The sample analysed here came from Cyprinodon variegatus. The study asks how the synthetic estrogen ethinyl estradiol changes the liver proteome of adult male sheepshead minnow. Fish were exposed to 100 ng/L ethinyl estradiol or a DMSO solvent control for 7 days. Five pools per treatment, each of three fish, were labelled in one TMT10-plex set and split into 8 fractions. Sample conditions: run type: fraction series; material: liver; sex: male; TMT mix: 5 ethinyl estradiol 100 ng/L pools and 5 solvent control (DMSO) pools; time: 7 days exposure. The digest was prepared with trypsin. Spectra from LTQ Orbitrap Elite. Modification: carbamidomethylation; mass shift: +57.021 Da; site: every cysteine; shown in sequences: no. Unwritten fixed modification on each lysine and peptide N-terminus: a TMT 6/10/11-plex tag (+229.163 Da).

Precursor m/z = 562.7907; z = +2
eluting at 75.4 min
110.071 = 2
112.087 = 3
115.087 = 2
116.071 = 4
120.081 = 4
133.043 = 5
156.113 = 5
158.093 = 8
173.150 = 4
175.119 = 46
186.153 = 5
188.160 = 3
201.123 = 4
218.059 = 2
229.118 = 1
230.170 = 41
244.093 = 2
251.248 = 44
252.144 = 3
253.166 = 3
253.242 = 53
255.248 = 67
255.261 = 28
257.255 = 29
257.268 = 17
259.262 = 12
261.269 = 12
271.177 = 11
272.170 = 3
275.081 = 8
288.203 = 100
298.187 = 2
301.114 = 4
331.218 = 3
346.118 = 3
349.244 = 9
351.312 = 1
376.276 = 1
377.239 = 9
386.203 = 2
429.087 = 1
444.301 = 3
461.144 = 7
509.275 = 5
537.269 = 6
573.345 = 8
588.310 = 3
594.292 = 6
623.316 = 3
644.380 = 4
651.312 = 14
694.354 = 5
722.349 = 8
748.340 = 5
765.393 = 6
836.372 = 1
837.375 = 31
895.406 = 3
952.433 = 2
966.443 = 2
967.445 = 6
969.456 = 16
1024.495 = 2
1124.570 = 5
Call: FCGGADIR, 0.99
Modifications: only the fixed ones
Elemental formula: C45[13C]4H78N13[15N]O14S
Theoretical neutral mass: 1123.5647 Da
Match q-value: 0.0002
Source protein: Peroxisomal bifunctional enzyme (A0A3Q2CEX9)
Precursor neutral mass: 1123.567 Da
Stretches of unproven order: none
Fragment ions:
| m/z | ion |
|---|---|
| 112.09 | immonium R-NH3 |
| 120.08 | immonium F |
| 133.04 | immonium C(cam) |
| 158.09 | y1-NH3 |
| 175.12 | y1 |
| 230.17 | intact tag |
| 244.09 | internal-GAD |
| 271.18 | y2-NH3 |
| 275.08 | internal-CGG |
| 288.20 | y2 |
| 301.11 | internal-GGAD |
| 346.12 | internal-CGGA |
| 349.24 | a1 |
| 377.24 | b1 |
| 386.20 | y3-NH3 |
| 509.28 | a2 |
| 537.27 | b2 |
| 588.31 | y6 |
| 594.29 | b3 |
| 623.32 | a4 |
| 651.31 | b4 |
| 694.35 | a5 |
| 722.35 | b5 |
| 748.34 | y7 |
| 837.38 | b6 |
| 1124.57 | precursor |